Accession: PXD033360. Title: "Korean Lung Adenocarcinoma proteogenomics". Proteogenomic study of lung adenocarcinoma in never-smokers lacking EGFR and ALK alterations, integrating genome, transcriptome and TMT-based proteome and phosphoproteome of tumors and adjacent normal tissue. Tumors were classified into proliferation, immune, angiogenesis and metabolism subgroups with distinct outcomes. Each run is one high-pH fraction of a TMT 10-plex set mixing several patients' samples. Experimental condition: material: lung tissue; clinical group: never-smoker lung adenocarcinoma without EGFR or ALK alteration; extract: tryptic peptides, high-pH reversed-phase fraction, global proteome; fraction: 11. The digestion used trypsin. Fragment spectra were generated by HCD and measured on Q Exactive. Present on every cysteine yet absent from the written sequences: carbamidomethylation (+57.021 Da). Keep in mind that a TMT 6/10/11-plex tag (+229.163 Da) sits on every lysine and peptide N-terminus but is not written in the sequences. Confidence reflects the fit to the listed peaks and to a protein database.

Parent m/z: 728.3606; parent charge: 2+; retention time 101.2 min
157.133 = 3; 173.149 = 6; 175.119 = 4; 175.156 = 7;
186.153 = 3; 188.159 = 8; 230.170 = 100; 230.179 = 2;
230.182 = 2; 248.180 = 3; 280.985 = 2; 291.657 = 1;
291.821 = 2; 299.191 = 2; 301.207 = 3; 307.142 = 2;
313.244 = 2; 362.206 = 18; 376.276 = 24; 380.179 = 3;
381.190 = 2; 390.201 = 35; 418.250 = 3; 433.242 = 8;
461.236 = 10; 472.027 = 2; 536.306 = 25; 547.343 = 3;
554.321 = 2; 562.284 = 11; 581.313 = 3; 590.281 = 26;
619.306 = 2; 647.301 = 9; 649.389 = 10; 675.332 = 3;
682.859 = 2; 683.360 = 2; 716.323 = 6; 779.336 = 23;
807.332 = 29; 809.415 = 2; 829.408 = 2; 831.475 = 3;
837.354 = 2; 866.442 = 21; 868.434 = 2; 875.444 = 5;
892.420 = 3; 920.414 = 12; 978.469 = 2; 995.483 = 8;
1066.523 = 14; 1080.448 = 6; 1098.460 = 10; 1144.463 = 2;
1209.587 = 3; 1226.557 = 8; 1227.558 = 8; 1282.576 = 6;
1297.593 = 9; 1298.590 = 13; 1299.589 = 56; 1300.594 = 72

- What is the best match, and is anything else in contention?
  1. CAQ[+0.9840]GCICK	almost certain, 99%

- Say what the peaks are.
  376.276: y1 | 536.306: y2 | 649.389: y3 | 809.415: y4 | 866.442: y5 | 995.483: y6 | 1066.523: y7 | 390.201: b1 | 461.236: b2 | 590.281: b3 | 647.301: b4 | 807.332: b5 | 920.414: b6 | 1080.448: b7 | 362.206: a1 | 433.242: a2 | 562.284: a3 | 619.306: a4 | 779.336: a5 | 892.420: a6 | 230.170: intact tag

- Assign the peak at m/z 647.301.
  It is b4 at m/z 647.301: the first 4 residues (CAQG), charge 1+.

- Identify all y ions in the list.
  y1, y2, y3, y4, y5, y6 and y7.

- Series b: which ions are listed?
  b1, b2, b3, b4, b5, b6 and b7.